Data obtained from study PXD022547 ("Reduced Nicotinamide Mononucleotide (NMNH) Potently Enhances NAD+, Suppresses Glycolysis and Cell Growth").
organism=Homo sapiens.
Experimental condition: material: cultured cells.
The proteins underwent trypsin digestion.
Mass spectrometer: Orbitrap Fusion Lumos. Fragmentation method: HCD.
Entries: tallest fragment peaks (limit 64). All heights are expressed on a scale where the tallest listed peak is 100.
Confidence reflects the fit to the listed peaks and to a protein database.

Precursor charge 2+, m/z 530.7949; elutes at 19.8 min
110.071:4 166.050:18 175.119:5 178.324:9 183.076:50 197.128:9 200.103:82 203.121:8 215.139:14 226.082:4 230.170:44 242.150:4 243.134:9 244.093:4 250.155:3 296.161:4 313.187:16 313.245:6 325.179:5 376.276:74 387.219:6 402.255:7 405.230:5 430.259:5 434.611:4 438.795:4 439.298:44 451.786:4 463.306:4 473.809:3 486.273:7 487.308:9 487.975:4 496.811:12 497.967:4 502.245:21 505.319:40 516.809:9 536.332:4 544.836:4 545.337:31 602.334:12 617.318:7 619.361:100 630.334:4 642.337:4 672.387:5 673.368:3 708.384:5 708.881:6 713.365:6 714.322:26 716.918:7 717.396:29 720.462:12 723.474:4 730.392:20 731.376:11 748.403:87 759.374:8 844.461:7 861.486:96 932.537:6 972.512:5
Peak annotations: 183.076: b(2)-NH3, 200.103: b(2), 215.139: internal LE-CO, 226.082: internal EN-H2O, 230.170: whole tag, 242.150: internal QL, 243.134: internal LE, 244.093: internal EN, 296.161: b(3)-NH3, 313.187: b(3), 376.276: y(1), 486.273: y(6)-H2O^2, 487.308: y(2)-H2O, 505.319: y(2), 602.334: y(3)-NH3, 619.361: y(3), 730.392: y(4)-H2O, 731.376: y(4)-NH3, 748.403: y(4), 844.461: y(5)-NH3, 861.486: y(5), 972.512: y(6)-NH3
ID: AQLENEK(tmt)
ID confidence: high, 99%
Modified residues: a TMT 6/10/11-plex tag on K7 | Elemental formula: C42[13C]4H78N11[15N]O16 | Calculated monoisotopic mass: 1059.5763 Da | Mass error: -1.0 ppm | Matched intensity: 65% | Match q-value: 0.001 | Order taken from the database: A1-Q2